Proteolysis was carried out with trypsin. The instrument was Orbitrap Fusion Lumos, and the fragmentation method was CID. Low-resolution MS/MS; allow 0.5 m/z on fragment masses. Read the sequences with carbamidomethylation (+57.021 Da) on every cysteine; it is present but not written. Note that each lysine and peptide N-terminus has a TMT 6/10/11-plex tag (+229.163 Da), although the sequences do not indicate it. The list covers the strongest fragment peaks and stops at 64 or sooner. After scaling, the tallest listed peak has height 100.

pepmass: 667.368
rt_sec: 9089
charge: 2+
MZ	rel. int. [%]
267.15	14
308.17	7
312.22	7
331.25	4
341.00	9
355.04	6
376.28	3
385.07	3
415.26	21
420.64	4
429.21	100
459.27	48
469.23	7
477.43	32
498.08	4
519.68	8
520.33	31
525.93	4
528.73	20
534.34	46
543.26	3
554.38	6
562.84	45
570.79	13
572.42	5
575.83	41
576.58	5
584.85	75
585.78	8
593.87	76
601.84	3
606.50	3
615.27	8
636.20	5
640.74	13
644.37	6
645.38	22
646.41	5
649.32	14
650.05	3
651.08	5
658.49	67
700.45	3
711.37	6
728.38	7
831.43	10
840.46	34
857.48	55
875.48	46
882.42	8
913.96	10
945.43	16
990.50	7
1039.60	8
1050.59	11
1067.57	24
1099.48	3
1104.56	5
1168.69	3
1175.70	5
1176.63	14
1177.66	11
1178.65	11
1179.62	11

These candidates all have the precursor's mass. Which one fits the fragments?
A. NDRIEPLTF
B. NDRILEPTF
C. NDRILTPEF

A (NDRIEPLTF).

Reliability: 99%
Peaks accounted for:
m/z 267.15: y2
m/z 477.43: y4
m/z 875.48: y7
m/z 990.50: y8
m/z 459.27: b2
m/z 615.27: b3
m/z 728.38: b4
m/z 857.48: b5
m/z 1067.57: b7
m/z 534.34: b7++
m/z 1168.69: b8
m/z 584.85: b8++
m/z 711.37: b4-NH3
m/z 840.46: b5-NH3
m/z 1050.59: b7-NH3
m/z 700.45: a4
m/z 1039.60: a7
m/z 429.21: b5++ or y7-H2O++
m/z 658.49: precursor-H2O++